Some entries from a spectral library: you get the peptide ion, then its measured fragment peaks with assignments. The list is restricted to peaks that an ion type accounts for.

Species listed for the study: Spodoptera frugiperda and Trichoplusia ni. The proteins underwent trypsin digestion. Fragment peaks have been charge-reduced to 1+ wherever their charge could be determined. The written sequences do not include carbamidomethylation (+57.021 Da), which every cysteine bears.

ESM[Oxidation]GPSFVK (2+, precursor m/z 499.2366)
129.102 135 y1-18
130.087 159 y1-17
147.113 368 y1
189.087 45 a2
199.072 49 b2-18
246.181 185 y2
346.107 188 b3-18
391.199 74 y7^2
403.129 104 b4-18
480.285 116 y4
577.336 377 y5
634.357 999 y6
717.394 510 y7-64
781.393 116 y7
ID confidence: near certain, 99%

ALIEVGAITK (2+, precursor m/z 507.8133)
129.102 96 y1-18
130.086 36 y1-17
147.113 111 y1
157.134 702 a2
185.129 412 b2
199.182 120 LI-28 internal
215.139 147 IT internal
227.177 26 LI internal
228.134 111 VGA internal
230.150 31 y2-18
242.150 24 GAI internal
243.134 203 IE internal
248.160 197 y2
298.213 91 b3
341.217 22 VGAI internal
357.177 80 EVGA internal
361.245 74 y3
427.255 24 b4
432.283 32 y4
489.305 339 y5
588.372 702 y6
699.402 141 y7-18
717.415 927 y7
830.500 999 y8
ID confidence: near certain, 99%

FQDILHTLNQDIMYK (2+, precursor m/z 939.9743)
120.081 267 imm F
129.102 295 y1-18
136.076 125 imm Y
147.113 349 y1
276.134 460 b2
292.166 85 y2-18
310.176 664 y2
357.176 109 QDI internal
391.162 999 b3
441.216 281 y3
476.245 150 b8-17^2
504.244 130 b4
554.301 296 y4
663.338 114 b11^2
754.389 167 b6
1024.511 92 y8
1262.626 486 y10
1325.653 416 b11
1358.669 115 y11-17
1438.714 176 b12
ID confidence: near certain, 99%